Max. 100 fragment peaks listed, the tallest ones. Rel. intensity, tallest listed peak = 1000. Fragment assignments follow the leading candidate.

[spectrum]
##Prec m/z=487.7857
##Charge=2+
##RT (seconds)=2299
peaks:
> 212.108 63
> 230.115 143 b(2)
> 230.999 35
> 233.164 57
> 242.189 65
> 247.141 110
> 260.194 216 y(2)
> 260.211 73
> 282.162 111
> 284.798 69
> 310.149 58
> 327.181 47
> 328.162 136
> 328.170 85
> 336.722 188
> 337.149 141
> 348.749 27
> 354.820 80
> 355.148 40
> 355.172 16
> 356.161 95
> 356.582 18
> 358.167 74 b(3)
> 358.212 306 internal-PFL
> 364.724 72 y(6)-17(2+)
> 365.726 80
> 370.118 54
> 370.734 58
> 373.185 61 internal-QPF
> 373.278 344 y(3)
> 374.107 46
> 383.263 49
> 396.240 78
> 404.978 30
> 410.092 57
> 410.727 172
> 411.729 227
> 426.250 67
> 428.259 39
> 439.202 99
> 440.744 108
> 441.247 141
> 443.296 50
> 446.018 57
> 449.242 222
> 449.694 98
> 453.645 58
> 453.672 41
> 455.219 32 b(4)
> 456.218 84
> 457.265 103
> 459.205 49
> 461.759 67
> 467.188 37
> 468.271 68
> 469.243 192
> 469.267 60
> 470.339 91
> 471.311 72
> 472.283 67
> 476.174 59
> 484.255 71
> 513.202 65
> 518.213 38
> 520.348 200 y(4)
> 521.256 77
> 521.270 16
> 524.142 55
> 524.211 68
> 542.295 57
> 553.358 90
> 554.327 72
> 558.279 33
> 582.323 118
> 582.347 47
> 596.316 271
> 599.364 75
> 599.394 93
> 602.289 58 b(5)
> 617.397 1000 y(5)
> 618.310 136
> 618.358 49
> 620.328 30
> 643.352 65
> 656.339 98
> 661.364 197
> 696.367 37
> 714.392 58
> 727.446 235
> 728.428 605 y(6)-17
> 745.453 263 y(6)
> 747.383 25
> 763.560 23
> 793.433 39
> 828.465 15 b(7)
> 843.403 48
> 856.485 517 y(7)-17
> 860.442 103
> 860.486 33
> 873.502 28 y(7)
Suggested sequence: TQQPFLLK
Confidence in the match: very high
Modifications: none
Elemental formula: C46H75N11O12
Mass error: -2.9 ppm
Backbone bonds with an ion: 7 of 7
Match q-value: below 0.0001
Source protein: Tubulin-specific chaperone E (TBCE, Q32KS0)
Residues: 436-443
Neutral mass: 973.557 Da

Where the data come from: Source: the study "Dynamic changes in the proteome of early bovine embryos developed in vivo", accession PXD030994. This one is from Bos taurus. Embryo pools lysed, reduced, alkylated and Trypsin/LysC digested with PreOmics iST kit; one embryo-equivalent (~300 ng) on Aurora C18 nanoLC column, 120 min gradient, timsTOF Pro DDA-PASEF; spectral counting quantification. Experimental condition: strain: Holstein (donor dams); material: pooled embryos; setting: developed in vivo; time: 8-12 cell stage. The peptides result from digestion with trypsin. Note that the instrument was timsTOF Pro.